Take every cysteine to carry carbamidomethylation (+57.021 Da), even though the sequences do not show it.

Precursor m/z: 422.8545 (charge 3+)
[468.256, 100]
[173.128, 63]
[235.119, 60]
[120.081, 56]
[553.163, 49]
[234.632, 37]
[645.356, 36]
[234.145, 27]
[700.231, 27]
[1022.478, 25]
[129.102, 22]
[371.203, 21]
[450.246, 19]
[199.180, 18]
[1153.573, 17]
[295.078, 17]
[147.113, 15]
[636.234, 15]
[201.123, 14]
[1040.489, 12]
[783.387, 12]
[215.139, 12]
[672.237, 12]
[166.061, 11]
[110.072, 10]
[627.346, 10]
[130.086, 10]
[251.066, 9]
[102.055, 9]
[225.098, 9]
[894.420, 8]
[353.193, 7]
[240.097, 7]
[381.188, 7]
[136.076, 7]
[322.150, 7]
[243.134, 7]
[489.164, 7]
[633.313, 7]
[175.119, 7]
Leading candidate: M[+15.9949]M[+15.9949]EEFVPHSK
Est. probability: 0.99
Chemical formula: C54H83N13O18S2; Precursor mass error: -0.3 ppm; Matched intensity: 65%; Cleavages seen: 7 of 9; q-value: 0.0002; From protein: Nck-associated protein 1 (NCKAP1, Q9Y2A7); Residues: 192-201; Observed mass: 1265.542 Da
Identified fragments: 102.055 imm. E | 110.072 imm. H | 120.081 imm. F | 129.102 y1-H2O | 130.086 y1-NH3 | 147.113 y1 | 225.098 int(HS) | 234.145 y2 | 234.632 y4++ | 235.119 int(PH) | 295.078 b2 | 322.150 int(PHS) | 353.193 y3-H2O | 371.203 y3 | 450.246 y4-H2O | 468.256 y4 | 489.164 b4-CH4SO | 553.163 b4 | 636.234 b5-CH4SO | 672.237 a5 | 700.231 b5

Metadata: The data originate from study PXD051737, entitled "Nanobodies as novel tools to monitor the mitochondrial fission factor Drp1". Sample species: Homo sapiens. enzyme=trypsin. Instrument used: Q Exactive HF. Note that fragments of known charge are reported as if singly charged.